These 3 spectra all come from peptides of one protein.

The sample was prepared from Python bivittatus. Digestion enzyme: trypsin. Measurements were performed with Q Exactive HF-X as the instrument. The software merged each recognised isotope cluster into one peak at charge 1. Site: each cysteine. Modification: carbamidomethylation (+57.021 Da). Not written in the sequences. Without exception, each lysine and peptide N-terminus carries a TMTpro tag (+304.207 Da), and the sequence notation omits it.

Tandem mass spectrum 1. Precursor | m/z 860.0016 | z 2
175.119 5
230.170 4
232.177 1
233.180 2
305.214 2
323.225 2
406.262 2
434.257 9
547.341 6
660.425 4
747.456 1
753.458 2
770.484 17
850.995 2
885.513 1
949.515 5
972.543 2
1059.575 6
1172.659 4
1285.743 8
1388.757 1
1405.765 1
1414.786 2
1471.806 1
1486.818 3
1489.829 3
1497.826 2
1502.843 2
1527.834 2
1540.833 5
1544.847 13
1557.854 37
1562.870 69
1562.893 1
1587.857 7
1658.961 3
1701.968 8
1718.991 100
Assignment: ELISSDKYR
How sure: 99%
Annotation: p (1718.991) | y(3) (770.484) | b(1) (434.257) | y(8) (1285.743) | y(6) (1059.575) | b(2) (547.341) | b(6) (949.515) | y(1) (175.119) | y(7) (1172.659) | b(3) (660.425) | whole tag (305.214) | a(1) (406.262) | p-H2O++ (850.995) | y(3)-NH3 (753.458) | y(5) (972.543) | b(4) (747.456) | y(4) (885.513)

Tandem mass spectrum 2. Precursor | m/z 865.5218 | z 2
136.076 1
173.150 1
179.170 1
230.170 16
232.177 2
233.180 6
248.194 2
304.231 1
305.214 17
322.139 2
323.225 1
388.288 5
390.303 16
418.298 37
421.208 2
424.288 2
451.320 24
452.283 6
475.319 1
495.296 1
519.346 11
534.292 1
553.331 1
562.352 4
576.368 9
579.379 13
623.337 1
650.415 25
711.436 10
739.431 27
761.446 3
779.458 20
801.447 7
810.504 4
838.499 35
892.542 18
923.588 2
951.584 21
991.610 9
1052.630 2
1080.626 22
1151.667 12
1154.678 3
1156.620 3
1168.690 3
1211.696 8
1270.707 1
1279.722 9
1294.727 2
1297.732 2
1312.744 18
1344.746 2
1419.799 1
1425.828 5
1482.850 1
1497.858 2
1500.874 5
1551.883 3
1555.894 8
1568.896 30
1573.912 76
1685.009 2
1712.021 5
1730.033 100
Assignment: ITGYVIEAQK
How sure: 99%
Annotation: p (1730.033) | b(1) (418.298) | b(5) (838.499) | b(4) (739.431) | y(3) (650.415) | y(1) (451.320) | b(7) (1080.626) | b(6) (951.584) | y(4) (779.458) | y(5) (892.542) | y(9) (1312.744) | whole tag (305.214) | a(1) (390.303) | y(2) (579.379) | b(8) (1151.667) | b(2) (519.346) | a(4) (711.436) | b(9) (1279.722) | y(6) (991.610) | b(3) (576.368) | y(8) (1211.696) | a(5) (810.504) | y(2)-NH3 (562.352) | y(4)-H2O (761.446) | y(7) (1154.678) | y(9)-H2O (1294.727) | internal-TGYV (421.208) | internal-TGY (322.139) | a(6) (923.588) | a(7) (1052.630) | imm Y (136.076)

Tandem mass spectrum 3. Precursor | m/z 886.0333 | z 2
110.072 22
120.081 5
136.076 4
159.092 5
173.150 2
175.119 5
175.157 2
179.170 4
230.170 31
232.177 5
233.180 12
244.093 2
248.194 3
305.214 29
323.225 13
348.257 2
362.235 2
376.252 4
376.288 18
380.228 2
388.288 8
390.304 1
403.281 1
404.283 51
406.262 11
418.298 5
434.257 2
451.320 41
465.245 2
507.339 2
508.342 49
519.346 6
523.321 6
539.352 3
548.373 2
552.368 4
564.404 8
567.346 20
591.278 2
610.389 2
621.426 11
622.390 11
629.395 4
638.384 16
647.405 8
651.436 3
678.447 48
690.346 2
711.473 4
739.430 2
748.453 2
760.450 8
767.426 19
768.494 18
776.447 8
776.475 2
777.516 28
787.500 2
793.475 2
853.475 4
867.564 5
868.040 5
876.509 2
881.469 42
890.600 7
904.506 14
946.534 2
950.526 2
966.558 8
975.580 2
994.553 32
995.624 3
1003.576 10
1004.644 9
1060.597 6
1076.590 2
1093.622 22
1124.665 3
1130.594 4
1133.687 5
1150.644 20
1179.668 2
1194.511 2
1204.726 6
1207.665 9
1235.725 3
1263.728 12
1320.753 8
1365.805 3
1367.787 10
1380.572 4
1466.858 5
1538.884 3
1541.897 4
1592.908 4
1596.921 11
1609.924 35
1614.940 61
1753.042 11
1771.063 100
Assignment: VYAENIVGIGK
How sure: 99%
Annotation: p (1771.063) | b(1) (404.283) | y(2) (508.342) | y(4) (678.447) | b(5) (881.469) | y(1) (451.320) | b(6) (994.553) | whole tag (305.214) | y(5) (777.516) | b(7) (1093.622) | b(2) (567.346) | b(8) (1150.644) | b(4) (767.426) | a(1) (376.288) | b(3) (638.384) | b(9) (1263.728) | y(3) (621.426) | y(10) (1367.787) | y(7) (1004.644) | a(6) (966.558) | b(10) (1320.753) | y(6) (890.600) | y(9) (1204.726) | y(8) (1133.687) | a(5) (853.475) | imm Y (136.076) | a(9) (1235.725) | a(2) (539.352) | a(4) (739.430) | a(3) (610.389) | b(7)-NH3 (1076.590) | internal-EN (244.093)

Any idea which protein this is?
Titin (TTN, A0A9F5I8Y1).